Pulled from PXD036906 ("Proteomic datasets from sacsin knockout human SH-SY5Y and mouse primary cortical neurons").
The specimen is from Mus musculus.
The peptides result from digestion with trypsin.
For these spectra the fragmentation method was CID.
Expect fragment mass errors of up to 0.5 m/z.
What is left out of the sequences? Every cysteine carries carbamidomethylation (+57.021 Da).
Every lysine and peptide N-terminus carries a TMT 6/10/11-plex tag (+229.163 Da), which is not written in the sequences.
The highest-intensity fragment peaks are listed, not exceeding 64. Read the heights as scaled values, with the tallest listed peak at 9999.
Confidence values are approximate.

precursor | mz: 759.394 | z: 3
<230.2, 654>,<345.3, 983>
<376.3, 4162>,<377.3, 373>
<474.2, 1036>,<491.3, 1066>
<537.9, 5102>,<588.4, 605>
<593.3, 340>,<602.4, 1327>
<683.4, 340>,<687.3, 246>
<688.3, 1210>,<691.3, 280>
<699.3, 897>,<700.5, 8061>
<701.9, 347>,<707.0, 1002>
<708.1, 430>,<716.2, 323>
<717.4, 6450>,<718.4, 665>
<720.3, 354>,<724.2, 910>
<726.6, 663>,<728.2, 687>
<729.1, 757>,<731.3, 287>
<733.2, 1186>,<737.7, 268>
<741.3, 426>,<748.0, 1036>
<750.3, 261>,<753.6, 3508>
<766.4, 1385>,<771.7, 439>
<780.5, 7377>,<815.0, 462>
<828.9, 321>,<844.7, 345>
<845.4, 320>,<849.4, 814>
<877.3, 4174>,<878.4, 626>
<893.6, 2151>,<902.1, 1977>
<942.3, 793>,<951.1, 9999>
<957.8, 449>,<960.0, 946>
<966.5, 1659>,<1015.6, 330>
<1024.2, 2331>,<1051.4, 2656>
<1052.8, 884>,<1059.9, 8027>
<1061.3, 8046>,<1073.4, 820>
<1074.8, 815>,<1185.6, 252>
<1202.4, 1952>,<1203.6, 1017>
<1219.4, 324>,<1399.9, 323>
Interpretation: DENCEPVEKPEDK
ID confidence: almost certain, 99%
Modifications: only the fixed ones | Chemical formula: C88[13C]12H161N20[15N]3O34S | Explained intensity: 59% | Bond coverage: 10 of 12
Peaks accounted for:
ion	m/z
b12^2	951.1
y8^2	700.5
b9^2	780.5
y4	717.4
b5	877.3
y1	376.3
prec-H2O^3	753.6
b11^2	893.6
y11^2	902.1
b8	1202.4
y12^2	966.5
y6^2	602.4
y2	491.3
b2	474.2
y6	1203.6
b1	345.3
y4-H2O	699.3
b7	1073.4
y5	1074.8
a5	849.4
y4 iso1	718.4
b5 iso1	878.4
y1 iso1	377.3
a4	720.3
y8	1399.9
b10^2	828.9
y10^2	845.4
b4-NH3	731.3